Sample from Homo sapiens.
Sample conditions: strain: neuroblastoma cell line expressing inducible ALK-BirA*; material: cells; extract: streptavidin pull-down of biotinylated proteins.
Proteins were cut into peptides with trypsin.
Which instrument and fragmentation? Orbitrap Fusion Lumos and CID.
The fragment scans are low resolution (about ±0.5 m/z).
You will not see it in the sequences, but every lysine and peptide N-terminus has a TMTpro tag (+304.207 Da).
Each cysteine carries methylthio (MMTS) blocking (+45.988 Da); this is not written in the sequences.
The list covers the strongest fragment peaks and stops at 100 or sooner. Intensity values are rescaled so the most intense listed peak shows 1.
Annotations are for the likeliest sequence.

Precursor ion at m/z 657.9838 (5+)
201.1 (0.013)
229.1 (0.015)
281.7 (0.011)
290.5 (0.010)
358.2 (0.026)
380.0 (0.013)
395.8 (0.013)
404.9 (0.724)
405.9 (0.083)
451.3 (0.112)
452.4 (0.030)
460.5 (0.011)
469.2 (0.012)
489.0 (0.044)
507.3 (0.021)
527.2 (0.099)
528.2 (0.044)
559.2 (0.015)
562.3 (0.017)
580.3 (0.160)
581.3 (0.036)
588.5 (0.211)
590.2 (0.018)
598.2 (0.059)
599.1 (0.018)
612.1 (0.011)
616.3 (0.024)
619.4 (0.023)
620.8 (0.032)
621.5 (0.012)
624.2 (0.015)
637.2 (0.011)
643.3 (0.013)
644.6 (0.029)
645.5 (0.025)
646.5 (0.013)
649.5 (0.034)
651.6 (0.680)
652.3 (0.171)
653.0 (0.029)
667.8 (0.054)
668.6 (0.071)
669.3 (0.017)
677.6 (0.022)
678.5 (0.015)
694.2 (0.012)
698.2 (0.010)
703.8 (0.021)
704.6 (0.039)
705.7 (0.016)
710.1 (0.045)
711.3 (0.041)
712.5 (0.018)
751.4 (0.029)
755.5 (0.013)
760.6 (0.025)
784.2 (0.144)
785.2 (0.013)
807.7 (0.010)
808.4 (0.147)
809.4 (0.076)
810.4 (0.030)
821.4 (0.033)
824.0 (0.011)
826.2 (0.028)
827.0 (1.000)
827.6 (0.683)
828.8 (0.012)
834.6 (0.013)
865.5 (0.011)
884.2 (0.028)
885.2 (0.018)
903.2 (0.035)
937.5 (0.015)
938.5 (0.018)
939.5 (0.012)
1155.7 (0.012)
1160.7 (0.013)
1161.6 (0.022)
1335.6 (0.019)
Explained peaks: {"y1": 451.3, "y2": 580.3, "y4": 808.4, "y4^2": 404.9, "y8^2": 619.4, "y9^2": 667.8, "y10^2": 884.2, "b8^2": 760.6, "b9^3": 651.6, "b13^3": 784.2, "b14^3": 827.0, "y1+i": 452.4, "y2+i": 581.3, "y4+i": 809.4}
Match: KLETNPDIKPSNVEPMEK
Assignment confidence: 0.99
Lower-ranked matches: none
Modified residues: only the fixed ones
Error: +0.9 ppm
Intensity explained: 56%
Backbone bonds with an ion: 7 of 17
From protein: Guanine nucleotide-binding protein-like 3 (GNL3, Q9BVP2)
Position in protein: 91-108